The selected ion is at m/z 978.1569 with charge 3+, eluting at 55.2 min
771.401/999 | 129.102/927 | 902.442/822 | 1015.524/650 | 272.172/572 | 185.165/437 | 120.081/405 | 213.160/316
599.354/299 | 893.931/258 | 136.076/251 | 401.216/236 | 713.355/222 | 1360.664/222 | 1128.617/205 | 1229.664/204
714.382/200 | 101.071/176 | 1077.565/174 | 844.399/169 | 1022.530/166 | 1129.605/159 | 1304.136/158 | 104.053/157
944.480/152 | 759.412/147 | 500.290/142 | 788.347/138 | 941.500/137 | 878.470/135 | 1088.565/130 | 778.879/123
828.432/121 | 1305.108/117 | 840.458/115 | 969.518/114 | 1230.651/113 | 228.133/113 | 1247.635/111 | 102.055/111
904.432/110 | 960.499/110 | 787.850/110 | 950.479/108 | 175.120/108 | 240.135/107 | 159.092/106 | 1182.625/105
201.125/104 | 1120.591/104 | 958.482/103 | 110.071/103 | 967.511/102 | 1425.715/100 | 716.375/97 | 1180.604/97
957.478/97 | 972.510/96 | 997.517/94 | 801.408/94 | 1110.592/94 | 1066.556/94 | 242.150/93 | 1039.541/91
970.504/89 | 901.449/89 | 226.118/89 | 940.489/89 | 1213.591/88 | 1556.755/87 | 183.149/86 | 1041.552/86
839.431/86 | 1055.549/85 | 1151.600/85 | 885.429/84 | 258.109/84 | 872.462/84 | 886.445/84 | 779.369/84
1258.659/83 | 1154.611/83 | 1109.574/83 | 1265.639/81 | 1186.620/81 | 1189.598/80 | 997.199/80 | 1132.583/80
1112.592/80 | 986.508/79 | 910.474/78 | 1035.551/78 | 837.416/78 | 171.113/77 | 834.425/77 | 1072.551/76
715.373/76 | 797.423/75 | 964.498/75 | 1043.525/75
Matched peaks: immonium E 102.055, immonium M 104.053, immonium F 120.081, int. AV 171.113, y1 175.120, a2 185.165, b2 213.160, y2 272.172, y3 401.216, y4 500.290, y5 599.354, b13++ 713.355, y6 714.382, y7 771.401, b14++ 778.879, b8-H2O 837.416, y8-NH3 885.429, b16-H2O++ 893.931, y8 902.442, b17-H2O++ 950.479, y9-H2O 997.517, y9 1015.524, y18++ 1039.541, y19-NH3++ 1066.556, b19-H2O++ 1072.551, b10 1110.592, y10 1128.617, y21++ 1189.598, y11 1229.664, y23++ 1304.136, y24++ 1360.664, b13 1425.715, b14 1556.755
Best candidate: VILNDDNAVRADEMFTILMGDVVEPR - 99%
Elemental formula: C126H206N34O42S2 | Mass error: +0.6 ppm | Matched intensity: 50% | Bonds covered: 18 of 25 | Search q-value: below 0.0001 | Source protein: DNA gyrase subunit B (gyrB, B2URM5) | Residues: 811-836 | Precursor neutral mass: 2931.449 Da | Order taken from the database: V1-I2, N4-D5, D6-A8, V9-R10, A11-E13

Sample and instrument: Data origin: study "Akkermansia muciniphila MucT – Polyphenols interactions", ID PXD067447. The sample was obtained from Akkermansia muciniphila ATCC BAA-835. Sample details: strain: MucT (ATCC BAA-835); material: cells; medium: basal medium; treatment: vehicle control; time: 21 h. The digesting enzyme was trypsin. Acquisition: HCD on Orbitrap Exploris 480.